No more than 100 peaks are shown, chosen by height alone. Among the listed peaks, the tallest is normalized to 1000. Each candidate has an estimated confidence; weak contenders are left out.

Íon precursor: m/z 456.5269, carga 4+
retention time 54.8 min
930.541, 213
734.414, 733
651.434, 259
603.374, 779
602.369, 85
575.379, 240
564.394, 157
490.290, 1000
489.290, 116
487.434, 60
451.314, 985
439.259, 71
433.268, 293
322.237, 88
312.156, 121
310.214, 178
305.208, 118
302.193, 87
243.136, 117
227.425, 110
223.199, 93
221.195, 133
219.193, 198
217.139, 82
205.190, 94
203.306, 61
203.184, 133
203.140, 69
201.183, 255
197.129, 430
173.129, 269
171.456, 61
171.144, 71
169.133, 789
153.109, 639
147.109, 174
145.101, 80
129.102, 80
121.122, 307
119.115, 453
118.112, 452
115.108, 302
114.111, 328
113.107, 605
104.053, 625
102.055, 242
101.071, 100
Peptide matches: {"(+304.21)-QGLMPVLESLK(+304.21)": 0.99}
Mods: an iTRAQ 8-plex tag on the N-terminus and an iTRAQ 8-plex tag on K11
Elemental formula: C68[13C]14H143N19[15N]2O22S
Precursor mass error: -3.4 ppm
Measured neutral mass: 1822.078 Da
Order not shown by the fragments: P5-V6, L7-E8
Peak assignments: b2 = 490.290 | y1 = 451.314 | int. PV-CO = 169.133 | b3 = 603.374 | b4 = 734.414 | immonium M = 104.053 | reporter = 113.107 | reporter = 119.115 | reporter = 118.112 | int. PV = 197.129 | reporter = 114.111 | reporter = 121.122 | reporter = 115.108 | b1 = 433.268 | y3 = 651.434 | immonium E = 102.055 | a3 = 575.379 | b6 = 930.541 | y2 = 564.394 | intact tag = 305.208 | immonium Q = 101.071

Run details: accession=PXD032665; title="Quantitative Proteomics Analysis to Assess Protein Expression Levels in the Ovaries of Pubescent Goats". The biological source of the sample is Capra hircus. Recorded for this sample: strain: Anhui white goat; material: ovary; itraq mix: prepubertal and pubertal ovaries. Protein digestion was performed with trypsin. Tandem mass spectra were obtained on Q Exactive HF.